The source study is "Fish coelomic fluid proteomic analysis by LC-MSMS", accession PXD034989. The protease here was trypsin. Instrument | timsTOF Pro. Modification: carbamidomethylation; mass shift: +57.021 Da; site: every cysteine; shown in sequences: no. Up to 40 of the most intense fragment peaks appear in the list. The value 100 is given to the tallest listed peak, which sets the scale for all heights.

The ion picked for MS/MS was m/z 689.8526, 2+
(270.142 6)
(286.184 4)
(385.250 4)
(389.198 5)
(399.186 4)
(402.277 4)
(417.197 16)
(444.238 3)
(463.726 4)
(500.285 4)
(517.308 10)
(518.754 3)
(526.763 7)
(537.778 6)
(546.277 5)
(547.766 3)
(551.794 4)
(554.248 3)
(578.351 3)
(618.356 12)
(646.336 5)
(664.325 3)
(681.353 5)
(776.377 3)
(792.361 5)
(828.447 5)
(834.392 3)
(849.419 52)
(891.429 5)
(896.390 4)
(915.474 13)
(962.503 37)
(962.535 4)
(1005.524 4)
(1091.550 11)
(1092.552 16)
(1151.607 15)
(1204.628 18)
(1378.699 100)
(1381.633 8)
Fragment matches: 270.142 b3-H2O, 286.184 y2-NH3, 385.250 y3-NH3, 399.186 b4-H2O, 402.277 y3, 417.197 b4, 500.285 y4-NH3, 517.308 y4, 546.277 y9++, 618.356 y5, 646.336 y11++, 849.419 y7, 962.503 y8, 1091.550 y9, 1204.628 y10, 1378.699 p
Candidates, best first:
1) SSLEICATDVKR (prob. 99%)
Modifications: only the fixed ones
Chemical formula: C56H99N17O21S
Monoisotopic mass: 1377.6922 Da
Bond coverage: 8 of 11
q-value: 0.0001
Measured neutral mass: 1377.691 Da